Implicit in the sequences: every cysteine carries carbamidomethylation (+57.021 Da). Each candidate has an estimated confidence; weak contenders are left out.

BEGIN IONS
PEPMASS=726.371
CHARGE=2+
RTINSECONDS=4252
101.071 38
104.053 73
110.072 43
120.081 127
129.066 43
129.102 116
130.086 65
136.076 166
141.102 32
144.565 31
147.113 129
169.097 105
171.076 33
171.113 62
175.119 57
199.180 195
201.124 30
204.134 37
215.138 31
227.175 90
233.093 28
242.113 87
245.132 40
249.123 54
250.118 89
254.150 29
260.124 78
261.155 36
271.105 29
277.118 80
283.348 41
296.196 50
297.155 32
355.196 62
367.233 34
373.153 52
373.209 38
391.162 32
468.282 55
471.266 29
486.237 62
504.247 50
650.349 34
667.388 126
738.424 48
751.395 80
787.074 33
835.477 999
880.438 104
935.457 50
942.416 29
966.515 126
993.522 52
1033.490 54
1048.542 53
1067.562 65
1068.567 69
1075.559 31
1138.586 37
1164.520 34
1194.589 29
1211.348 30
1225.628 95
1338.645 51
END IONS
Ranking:
  IGSGGSLETNEFIK	secure, 99%
Modifications: none
Calculated mass: 1450.7304 Da
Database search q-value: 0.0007
Order not fixed by the main ion series: G4-S6, N10-I13
Fragment ions:
- Imm-F, 120.081
- y(1)-H2O, 129.102
- y(1)-NH3, 130.086
- y(1), 147.113
- b(2), 171.113
- b(4)-H2O, 297.155
- y(5), 650.349
- y(6), 751.395
- y(7), 880.438
- y(8), 993.522
- y(11), 1194.589
- y(13), 1338.645

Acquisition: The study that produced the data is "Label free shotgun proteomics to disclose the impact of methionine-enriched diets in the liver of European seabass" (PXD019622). Source organism: Dicentrarchus labrax. Recorded for this sample: material: liver; time: 85 days of feeding. Protease for the digest: trypsin. Spectrometer: Q Exactive.